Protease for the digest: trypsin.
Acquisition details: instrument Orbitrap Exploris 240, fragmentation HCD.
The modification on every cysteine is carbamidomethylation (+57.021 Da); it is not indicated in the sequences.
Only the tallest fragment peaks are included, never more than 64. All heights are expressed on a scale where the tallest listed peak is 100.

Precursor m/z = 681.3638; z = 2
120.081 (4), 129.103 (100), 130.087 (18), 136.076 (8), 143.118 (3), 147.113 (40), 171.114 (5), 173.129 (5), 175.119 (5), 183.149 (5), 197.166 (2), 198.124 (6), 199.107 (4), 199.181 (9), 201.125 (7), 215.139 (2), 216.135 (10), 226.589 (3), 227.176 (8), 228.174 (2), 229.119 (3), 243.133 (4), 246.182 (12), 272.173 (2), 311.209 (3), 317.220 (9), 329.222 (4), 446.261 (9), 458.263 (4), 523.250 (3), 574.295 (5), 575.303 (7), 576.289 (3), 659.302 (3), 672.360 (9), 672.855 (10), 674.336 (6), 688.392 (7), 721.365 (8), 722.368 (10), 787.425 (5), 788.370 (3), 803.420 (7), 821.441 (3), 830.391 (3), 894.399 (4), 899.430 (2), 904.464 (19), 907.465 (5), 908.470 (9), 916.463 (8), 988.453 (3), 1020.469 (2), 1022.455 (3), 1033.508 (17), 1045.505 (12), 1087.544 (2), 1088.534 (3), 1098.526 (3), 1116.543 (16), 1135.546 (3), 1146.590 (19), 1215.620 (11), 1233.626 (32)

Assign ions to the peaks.
m/z 147.113: y1 +K
m/z 246.182: y2 +V
m/z 317.220: y3 +A
m/z 446.261: y4 +E
m/z 575.303: y5 +E
m/z 688.392: y6 +L
m/z 803.420: y7 +D
m/z 904.464: y8 +T
m/z 1033.508: y9 +E
m/z 1146.590: y10 +L
m/z 1233.626: y11 +S
m/z 216.135: b2 +KS
m/z 329.222: b3 +L
m/z 458.263: b4 +E
m/z 674.336: b6 +TD
m/z 787.425: b7 +L
m/z 916.463: b8 +E
m/z 1045.505: b9 +E
m/z 1116.543: b10 +A
m/z 1215.620: b11 +V
m/z 129.103: y1-18
m/z 130.087: y1-17
m/z 198.124: b2-18
m/z 199.107: b2-17
m/z 311.209: b3-18
m/z 899.430: b8-17
m/z 1098.526: b10-18
m/z 672.360: prec-18^2
m/z 672.855: prec-17^2
m/z 143.118: int AV-28
m/z 171.114: int AV
m/z 173.129: int SL-28
m/z 201.125: int SL
m/z 215.139: int LE-28
m/z 229.119: int DL
m/z 243.133: int LE

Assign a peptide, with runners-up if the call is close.
KSLETDLEEAVK, 99%